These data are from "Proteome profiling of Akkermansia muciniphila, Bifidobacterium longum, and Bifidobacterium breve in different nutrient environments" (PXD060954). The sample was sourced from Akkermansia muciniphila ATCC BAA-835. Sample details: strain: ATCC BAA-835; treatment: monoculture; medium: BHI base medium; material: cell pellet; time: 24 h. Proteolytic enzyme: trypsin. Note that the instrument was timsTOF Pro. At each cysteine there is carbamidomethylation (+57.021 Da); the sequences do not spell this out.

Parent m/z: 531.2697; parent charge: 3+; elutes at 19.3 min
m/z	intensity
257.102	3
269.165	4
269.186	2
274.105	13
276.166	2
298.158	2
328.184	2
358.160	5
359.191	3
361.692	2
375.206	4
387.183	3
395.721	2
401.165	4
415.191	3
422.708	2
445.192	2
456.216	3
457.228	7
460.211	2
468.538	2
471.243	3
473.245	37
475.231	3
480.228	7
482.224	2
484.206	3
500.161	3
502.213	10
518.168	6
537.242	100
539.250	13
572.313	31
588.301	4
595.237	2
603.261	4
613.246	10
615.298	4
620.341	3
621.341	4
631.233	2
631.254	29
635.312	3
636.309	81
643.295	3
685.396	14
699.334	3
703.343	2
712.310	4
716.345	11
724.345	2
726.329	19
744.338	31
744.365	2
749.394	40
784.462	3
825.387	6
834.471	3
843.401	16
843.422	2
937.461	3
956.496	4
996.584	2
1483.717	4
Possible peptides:
1. TGDIDELVLVGGM(ox)TR [0.99]
PTMs: oxidation on M13; Elemental formula: C66H114N18O25S; Monoisotopic mass: 1590.7923 Da; Error: -3.2 ppm; Share of listed intensity explained: 81%; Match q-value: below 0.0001; Source protein: Chaperone protein DnaK (dnaK, B2UKV6); Organism: Akkermansia muciniphila; Observed mass: 1590.787 Da; Order not fixed by the main ion series: T1-D3, G12-M13, T14-R15
Peak annotations: {"276.166": "y2", "480.228": "y4", "537.242": "y5", "636.309": "y6", "749.394": "y7", "375.206": "y7(2+)", "274.105": "b3", "387.183": "b4", "502.213": "b5", "631.254": "b6", "744.338": "b7", "843.401": "b8", "956.496": "b9", "473.245": "y5-CH4SO", "572.313": "y6-CH4SO", "685.396": "y7-CH4SO", "784.462": "y8-CH4SO", "484.206": "b5-H2O", "613.246": "b6-H2O", "726.329": "b7-H2O", "825.387": "b8-H2O", "359.191": "a4", "603.261": "a6", "716.345": "a7", "358.160": "internal IDE", "401.165": "internal GDID", "457.228": "internal DELV", "471.243": "internal IDEL"}